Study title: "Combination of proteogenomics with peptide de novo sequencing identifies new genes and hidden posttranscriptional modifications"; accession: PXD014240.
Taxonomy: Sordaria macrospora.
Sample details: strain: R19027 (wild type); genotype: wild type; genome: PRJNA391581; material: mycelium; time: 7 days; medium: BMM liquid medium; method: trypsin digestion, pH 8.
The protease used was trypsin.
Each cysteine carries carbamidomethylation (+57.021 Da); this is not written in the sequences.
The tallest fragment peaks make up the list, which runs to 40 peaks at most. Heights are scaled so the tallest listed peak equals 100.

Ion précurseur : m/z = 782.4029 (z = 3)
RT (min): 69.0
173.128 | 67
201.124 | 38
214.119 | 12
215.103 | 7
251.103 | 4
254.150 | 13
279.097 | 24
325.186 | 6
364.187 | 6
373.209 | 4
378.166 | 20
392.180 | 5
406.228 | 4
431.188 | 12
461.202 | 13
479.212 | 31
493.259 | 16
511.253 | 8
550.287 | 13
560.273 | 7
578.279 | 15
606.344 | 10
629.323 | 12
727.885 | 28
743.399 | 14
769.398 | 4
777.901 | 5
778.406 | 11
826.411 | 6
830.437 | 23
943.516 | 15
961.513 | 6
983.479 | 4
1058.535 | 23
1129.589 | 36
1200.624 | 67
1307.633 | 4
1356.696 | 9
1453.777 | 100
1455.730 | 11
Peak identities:
173.128 a(2)
201.124 b(2)
214.119 internal VN
215.103 internal DV
251.103 internal YD-CO
254.150 internal PGV
279.097 internal YD
325.186 internal PGVA
364.187 b(3)
378.166 internal YDV
392.180 internal LYD
406.228 y(4)
461.202 b(4)-H2O
479.212 b(4)
493.259 y(5)
511.253 internal PGVAAD
550.287 a(5)
560.273 b(5)-H2O
578.279 b(5)
606.344 y(6)
743.399 y(7)
769.398 y(16)-NH3++
777.901 y(16)++
826.411 y(17)-NH3++
830.437 y(8)
943.516 y(9)
1058.535 y(10)
1129.589 y(11)
1200.624 y(12)
1356.696 y(14)
1453.777 y(15)
First choice: SLYDVVNTPGVAADLSHISSTAK
P(correct): 99%
Other candidates: none found
Modifications: none
Calculated monoisotopic mass: 2344.1911 Da
Share of listed intensity explained: 87%
Bonds covered: 16 of 22
Source protein: Malate dehydrogenase (SMACR_07106, A0A8S8ZPP0)
Species: Sordaria macrospora
Observed mass: 2344.187 Da
Residues the ladder does not order: S1-L2, V6-N7, G10-V11, S20-K23